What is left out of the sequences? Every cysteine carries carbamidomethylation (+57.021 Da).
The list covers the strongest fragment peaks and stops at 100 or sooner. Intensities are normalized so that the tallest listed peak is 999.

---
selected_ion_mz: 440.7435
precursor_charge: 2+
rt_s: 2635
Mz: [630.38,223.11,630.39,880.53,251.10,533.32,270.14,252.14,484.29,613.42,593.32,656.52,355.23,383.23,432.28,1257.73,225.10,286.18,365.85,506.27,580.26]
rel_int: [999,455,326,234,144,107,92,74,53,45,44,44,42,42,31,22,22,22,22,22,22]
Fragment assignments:
223.11  a2
251.10  b2
286.18  TAL internal
383.23  PTAL internal
432.28  y4
533.32  y5
630.38  y6
Assignment: SYPTALTK
Posterior probability: 90%
Mods: none; Elemental formula: C40H65N9O13; Calculated mass: 879.4702 Da; Precursor error: +2.6 ppm; Bond coverage: 3 of 7; From protein: Serine/threonine-protein kinase PLK (plk1.L, A0A974C1H5); Taxon: Xenopus laevis; Neutral mass: 879.472 Da; Residues whose order the peaks leave open: S1-Y2, A5-K8

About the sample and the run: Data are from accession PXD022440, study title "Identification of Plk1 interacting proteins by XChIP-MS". Biological source: Xenopus laevis. Conditions of this sample: material: chromatin immunoprecipitate from sperm nuclei replicated in egg extract; extract: formaldehyde cross-linked chromatin immunoprecipitation, in-gel tryptic digest. Proteins were proteolysed with trypsin. The instrument in this experiment was TripleTOF 4600.